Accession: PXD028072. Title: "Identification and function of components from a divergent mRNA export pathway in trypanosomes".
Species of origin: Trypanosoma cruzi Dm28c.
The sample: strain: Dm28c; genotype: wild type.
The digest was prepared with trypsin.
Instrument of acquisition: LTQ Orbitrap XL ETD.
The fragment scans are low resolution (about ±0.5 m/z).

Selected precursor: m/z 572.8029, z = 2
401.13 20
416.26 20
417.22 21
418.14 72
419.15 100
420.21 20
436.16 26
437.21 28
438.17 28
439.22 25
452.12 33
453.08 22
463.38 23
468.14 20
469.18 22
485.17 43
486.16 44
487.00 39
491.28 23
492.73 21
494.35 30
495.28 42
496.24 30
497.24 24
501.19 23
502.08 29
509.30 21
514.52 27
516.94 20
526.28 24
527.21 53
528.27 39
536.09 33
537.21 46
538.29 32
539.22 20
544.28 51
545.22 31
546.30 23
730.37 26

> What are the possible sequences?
{"AAEELHYALK": 0.98}

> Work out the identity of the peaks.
{"b4": 401.13, "y4": 494.35}